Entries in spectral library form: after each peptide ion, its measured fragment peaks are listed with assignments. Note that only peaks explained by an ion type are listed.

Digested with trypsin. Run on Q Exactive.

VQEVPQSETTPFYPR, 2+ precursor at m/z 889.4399
175.120 9 y1+
211.107 5 b2-NH3+
228.134 48 b2+
357.177 61 b3+
456.242 7 b4+
679.358 12 y5+
881.453 10 y7+
1097.531 8 y9+
1322.642 100 y11+
Assignment confidence: 99%

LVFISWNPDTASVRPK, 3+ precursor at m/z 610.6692
159.092 24 imm W
185.165 85 a2+
201.123 12 internal IS
213.160 47 b2+
233.165 47 internal FI-CO
244.165 9 y2+
246.124 8 internal SW-CO
261.160 9 internal FI
274.119 25 internal SW
301.130 9 internal WN
348.193 10 internal FIS
360.228 11 b3+
388.163 8 internal SWN
586.368 23 y5+
657.405 9 y6+
758.451 31 y7+
873.482 10 y8+
970.530 100 y9+
1084.582 26 y10+
Assignment confidence: 99%

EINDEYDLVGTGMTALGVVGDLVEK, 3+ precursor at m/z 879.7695
215.140 40 a2+
225.125 13 b2-H2O+
230.078 12 internal ND
243.133 12 b2+
258.147 25 y2-H2O+
276.157 31 y2+
339.167 17 b3-H2O+
359.121 16 internal NDE
375.225 16 y3+
385.209 16 internal DLVG
454.193 22 b4-H2O+
488.310 22 y4+
583.237 21 b5-H2O+
660.356 69 y6+
759.429 49 y7+
858.492 20 y8+
915.515 100 y9+
992.424 17 b8+
1028.613 41 y10+
1091.493 14 b9+
1092.497 14 b9+ isotope
1099.636 16 y11+
Assignment confidence: 99%